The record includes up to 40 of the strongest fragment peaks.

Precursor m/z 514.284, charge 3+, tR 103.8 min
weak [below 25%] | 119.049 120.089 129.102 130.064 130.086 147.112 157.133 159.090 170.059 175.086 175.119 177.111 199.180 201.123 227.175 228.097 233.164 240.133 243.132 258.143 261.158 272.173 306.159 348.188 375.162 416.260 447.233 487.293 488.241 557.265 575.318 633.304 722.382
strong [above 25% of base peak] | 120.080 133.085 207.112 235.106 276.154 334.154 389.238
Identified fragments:
y1 147.11
y2 276.15
y3 389.24
y4 575.32
y5 722.38
b2 235.11
b3 348.19
y1-18 129.10
y1-17 130.09
y2-18 258.14
a2 207.11
LI-28 internal 199.18
IS internal 201.12
LI internal 227.18
FL-28 internal 233.16
LE internal 243.13
FL internal 261.16
FW-28 internal 306.16
FW internal 334.15
LFW internal 447.23
Imm-F 120.08
Imm-W 159.09
Top hit: SFLISSALFWLEK
Conf.: very high
Other contenders: none
Mods: none
Formula: C76H113N15O19
Calculated mass: 1539.8337 Da
Intensity explained: 73%
Backbone bonds with an ion: 7 of 12
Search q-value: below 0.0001
From protein: 1,4-alpha-glucan branching enzyme GlgB (glgB, A0A0K2GH17)
Precursor neutral mass: 1539.830 Da
Residues whose order the peaks leave open: S1-F2, I4-L8

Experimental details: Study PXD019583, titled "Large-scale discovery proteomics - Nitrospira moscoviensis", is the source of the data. Organism: Nitrospira moscoviensis. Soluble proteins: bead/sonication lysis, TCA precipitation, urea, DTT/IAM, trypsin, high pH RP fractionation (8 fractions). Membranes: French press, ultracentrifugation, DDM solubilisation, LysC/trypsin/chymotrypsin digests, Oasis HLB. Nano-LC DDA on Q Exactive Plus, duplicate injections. Sample conditions: run type: fraction series; strain: M-1; genome: NZ_CP011801.1; material: cells; medium: NOB mineral salts medium with nitrite; setting: membrane bioreactor, steady state; extract: soluble protein fraction, high pH reversed-phase fractionated; fraction: high pH fraction 8. The peptides come from proteins digested with trypsin.